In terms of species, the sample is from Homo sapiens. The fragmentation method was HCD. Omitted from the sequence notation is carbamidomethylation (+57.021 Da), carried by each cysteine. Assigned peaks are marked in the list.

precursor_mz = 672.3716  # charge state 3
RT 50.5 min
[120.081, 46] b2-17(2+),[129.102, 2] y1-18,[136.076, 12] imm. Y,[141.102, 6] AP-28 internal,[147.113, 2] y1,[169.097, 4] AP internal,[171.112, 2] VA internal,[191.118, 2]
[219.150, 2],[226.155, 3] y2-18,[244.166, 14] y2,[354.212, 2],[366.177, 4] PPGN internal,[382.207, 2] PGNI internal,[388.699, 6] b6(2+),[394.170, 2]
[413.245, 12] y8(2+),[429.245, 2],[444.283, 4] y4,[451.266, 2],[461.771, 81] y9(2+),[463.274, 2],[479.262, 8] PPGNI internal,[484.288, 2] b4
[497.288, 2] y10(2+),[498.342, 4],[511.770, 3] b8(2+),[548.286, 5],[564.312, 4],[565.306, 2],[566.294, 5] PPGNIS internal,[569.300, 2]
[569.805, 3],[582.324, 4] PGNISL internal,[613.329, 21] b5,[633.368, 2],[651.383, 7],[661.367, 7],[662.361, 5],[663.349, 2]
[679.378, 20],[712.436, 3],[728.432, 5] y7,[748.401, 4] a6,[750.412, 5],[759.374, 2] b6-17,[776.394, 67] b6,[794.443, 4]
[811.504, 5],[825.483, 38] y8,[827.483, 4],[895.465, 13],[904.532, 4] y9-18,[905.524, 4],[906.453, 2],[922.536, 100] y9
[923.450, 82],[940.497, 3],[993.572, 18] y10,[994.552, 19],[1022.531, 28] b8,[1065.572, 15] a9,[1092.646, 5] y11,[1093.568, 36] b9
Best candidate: RVVEEYFVAPPGNISLPK
Reliability: 0.99
Formula: C94H147N23O26; Calculated monoisotopic mass: 2014.0888 Da; Intensity explained: 72%; Protein match: Glutamyl-tRNA(Gln) amidotransferase subunit C, mitochondrial (GATC, O43716); Organism: Homo sapiens; Order taken from the database: R1-E4, G12-I14, S15-L16